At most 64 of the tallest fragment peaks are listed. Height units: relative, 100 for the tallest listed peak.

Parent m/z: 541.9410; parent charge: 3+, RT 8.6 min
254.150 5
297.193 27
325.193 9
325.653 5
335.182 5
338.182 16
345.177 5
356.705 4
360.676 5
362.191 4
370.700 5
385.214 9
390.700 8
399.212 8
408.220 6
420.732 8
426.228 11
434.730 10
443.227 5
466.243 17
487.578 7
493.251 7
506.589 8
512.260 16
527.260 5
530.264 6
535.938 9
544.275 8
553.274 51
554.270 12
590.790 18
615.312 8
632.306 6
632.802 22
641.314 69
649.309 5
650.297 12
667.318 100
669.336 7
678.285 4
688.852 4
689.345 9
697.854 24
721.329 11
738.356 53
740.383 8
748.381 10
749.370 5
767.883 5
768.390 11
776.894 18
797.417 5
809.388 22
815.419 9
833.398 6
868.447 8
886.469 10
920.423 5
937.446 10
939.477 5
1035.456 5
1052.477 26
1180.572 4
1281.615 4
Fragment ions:
338.18: y2
466.24: y3
553.27: y4
667.32: y5
738.36: y6
809.39: y7
937.45: y8
1052.48: y9
1180.57: y10
590.79: y10(2+)
1281.62: y11
641.31: y11(2+)
697.85: y12(2+)
748.38: y13(2+)
776.89: y14(2+)
815.42: b8
408.22: b8(2+)
886.47: b9
649.31: y5-18
650.30: y5-17
325.65: y5-17(2+)
721.33: y6-17
360.68: y6-18(2+)
920.42: y8-17
1035.46: y9-17
632.31: y11-18(2+)
632.80: y11-17(2+)
688.85: y12-18(2+)
689.35: y12-17(2+)
767.88: y14-18(2+)
768.39: y14-17(2+)
325.19: b4-18
426.23: b5-18
335.18: b7-18(2+)
797.42: b8-18
399.21: b8-18(2+)
868.45: b9-18
434.73: b9-18(2+)
939.48: b10-18
535.94: precursor-18(3+)
345.18: int TKD
443.23: int KDQA
Proposed peptide: AGTITKDQAANSQYR
Posterior probability: 99%
Modifications: none; Chemical formula: C67H110N22O25; Explained intensity: 79%; Cleavages seen: 13 of 14; Source protein: Protein phosphatase/cyclic nucleotide-binding domain protein (MXAN_4398, Q1D452); Position in protein: 158-172; Observed mass: 1622.801 Da; Stretches of unproven order: Y14-R15

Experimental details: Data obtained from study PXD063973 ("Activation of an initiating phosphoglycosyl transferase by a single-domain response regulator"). Taxonomy: Myxococcus xanthus DK 1622. Sample details: strain: DK1622 background; material: cells. The proteins were cleaved with trypsin. Instrument used: Orbitrap Exploris 480. Fragmentation used: HCD.